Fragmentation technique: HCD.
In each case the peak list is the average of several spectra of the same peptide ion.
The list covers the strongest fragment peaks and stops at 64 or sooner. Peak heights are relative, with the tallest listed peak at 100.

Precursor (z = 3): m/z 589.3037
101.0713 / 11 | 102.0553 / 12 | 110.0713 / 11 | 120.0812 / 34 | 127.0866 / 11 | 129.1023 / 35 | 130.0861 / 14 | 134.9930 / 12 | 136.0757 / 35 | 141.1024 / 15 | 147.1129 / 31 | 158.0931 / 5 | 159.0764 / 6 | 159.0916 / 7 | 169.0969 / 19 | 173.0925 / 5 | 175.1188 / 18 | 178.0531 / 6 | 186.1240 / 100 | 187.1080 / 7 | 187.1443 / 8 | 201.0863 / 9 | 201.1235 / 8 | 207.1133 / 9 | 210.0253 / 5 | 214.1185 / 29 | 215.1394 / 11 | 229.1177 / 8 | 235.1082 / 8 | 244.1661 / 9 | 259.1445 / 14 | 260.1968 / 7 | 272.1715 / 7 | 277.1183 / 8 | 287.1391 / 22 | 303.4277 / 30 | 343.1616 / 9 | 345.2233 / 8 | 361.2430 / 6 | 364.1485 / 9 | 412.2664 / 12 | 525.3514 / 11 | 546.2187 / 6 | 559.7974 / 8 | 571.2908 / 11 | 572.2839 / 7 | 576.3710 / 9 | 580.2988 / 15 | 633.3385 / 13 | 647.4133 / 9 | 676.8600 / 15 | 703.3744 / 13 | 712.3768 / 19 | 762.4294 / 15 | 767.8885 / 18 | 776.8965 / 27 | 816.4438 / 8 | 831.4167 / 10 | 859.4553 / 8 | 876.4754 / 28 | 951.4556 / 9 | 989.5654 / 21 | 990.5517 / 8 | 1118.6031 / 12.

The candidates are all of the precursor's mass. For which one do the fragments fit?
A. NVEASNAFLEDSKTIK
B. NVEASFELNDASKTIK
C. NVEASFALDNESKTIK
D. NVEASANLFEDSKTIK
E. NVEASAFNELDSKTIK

Chosen: B (NVEASFELNDASKTIK). How many b and y ions does each candidate match? 10 for A, 16 for B, 12 for C, 11 for D and 11 for E.

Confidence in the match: confident
Assignments: 102.0553 imm E, 120.0812 imm F, 129.1023 y1-H2O, 130.0861 y1-NH3, 147.1129 y1, 159.0764 int. AS, 173.0925 int. EA-CO, 186.1240 a2, 187.1443 int. TI-CO, 201.0863 int. EA, 201.1235 int. VE-CO, 207.1133 int. SF-CO, 214.1185 b2, 215.1394 int. TI, 229.1177 int. VE, 235.1082 int. SF, 260.1968 y2, 277.1183 int. FE, 343.1616 b3, 361.2430 y3, 364.1485 int. SFE, 559.7974 y10++, 576.3710 y5, 633.3385 y11++, 647.4133 y6, 676.8600 y12++, 703.3744 y13-H2O++, 712.3768 y13++, 762.4294 y7, 767.8885 y14-H2O++, 776.8965 y14++, 859.4553 y8-NH3, 876.4754 y8, 989.5654 y9, 1118.6031 y10